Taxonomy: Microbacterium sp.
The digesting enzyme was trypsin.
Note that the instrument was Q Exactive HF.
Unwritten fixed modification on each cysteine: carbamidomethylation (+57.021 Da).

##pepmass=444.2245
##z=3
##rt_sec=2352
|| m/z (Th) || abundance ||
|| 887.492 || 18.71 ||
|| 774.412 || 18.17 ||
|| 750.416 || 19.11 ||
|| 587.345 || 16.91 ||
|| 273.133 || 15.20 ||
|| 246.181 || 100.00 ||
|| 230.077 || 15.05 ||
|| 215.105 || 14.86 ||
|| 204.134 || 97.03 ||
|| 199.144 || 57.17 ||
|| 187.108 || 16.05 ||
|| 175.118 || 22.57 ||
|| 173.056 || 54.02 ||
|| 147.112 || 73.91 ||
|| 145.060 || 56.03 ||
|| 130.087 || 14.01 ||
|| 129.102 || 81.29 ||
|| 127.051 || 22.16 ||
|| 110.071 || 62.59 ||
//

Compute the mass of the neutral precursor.
1329.652 Da. Working: subtract the proton mass 1.00728 from the m/z, then multiply by 3.

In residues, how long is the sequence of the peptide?
It has 13 residues.

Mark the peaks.
147.112 (y1 +K); 204.134 (y2 +G); 774.412 (y7); 887.492 (y8 +I); 173.056 (b2 +DG); 230.077 (b3 +G); 129.102 (y1-H2O); 130.087 (y1-NH3); 187.108 (y2-NH3); 145.060 (a2)

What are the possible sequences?
DGGDVIVRDAEGK (prob. 99%)

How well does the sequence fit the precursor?
Theoretical m/z = 444.2248, thus error = -0.6 ppm.

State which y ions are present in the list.
y1, y2, y7 and y8.

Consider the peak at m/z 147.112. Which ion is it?
The ion at m/z 147.112 is y1, corresponding to the last residue (K), charge 1+.